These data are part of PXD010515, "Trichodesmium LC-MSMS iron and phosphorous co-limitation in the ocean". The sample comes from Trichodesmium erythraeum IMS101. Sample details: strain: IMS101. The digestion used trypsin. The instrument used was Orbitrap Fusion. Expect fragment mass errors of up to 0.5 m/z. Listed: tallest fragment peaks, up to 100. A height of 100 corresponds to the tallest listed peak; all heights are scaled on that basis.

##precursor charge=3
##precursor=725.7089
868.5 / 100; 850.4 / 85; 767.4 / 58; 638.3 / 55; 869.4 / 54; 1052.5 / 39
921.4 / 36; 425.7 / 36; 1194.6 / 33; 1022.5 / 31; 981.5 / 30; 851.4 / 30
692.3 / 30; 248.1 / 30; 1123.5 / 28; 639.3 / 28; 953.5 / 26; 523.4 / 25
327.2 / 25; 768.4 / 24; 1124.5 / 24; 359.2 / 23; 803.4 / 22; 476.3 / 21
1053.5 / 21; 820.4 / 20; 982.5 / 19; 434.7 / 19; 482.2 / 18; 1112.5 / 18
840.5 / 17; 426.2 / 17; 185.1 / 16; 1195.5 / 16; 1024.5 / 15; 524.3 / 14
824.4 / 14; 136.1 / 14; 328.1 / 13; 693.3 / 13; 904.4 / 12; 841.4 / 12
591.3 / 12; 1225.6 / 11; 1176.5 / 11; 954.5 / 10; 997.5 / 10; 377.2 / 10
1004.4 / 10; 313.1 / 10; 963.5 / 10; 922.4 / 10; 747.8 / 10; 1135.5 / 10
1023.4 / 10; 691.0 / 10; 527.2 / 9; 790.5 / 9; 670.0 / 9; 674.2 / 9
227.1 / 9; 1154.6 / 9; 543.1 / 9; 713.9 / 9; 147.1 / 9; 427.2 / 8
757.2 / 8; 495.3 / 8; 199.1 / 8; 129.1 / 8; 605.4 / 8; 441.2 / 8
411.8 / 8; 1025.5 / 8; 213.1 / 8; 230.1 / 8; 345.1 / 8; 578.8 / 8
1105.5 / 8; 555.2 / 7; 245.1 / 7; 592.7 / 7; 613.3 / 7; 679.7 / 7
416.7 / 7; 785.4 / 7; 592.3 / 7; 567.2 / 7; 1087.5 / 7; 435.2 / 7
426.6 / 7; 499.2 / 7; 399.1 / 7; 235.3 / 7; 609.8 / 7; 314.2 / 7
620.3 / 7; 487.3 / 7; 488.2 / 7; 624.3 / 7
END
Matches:
1) RGIPVDETLATTTQTDVETK (secure, 99%)
Mods: none | Molecular formula: C91H155N25O36 | Mass error: -0.8 ppm | Backbone bonds with an ion: 16 of 19 | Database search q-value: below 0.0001 | Organism: Trichodesmium erythraeum | Order taken from the database: R1-I3, P4-V5
Ion assignments:
147.1,y1
248.1,y2
377.2,y3
476.3,y4
591.3,y5
692.3,y6
820.4,y7
921.4,y8
1022.5,y9
1123.5,y10
1194.6,y11
327.2,b3
523.4,b5
638.3,b6
767.4,b7
868.5,b8
434.7,b8^2
1052.5,b10
527.2,b10^2
230.1,y2-H2O
359.2,y3-H2O
803.4,y7-NH3
904.4,y8-NH3
1105.5,y10-H2O
620.3,b6-H2O
963.5,b9-H2O
129.1,a1
495.3,a5
953.5,a9
850.4,b16^2 or b8-H2O
981.5,b9 or y18^2
639.3,b6 iso1
693.3,y6 iso1
768.4,b7 iso1
869.4,b8 iso1
922.4,y8 iso1
1023.4,y9 iso1
1053.5,b10 iso1
1124.5,y10 iso1
1195.5,y11 iso1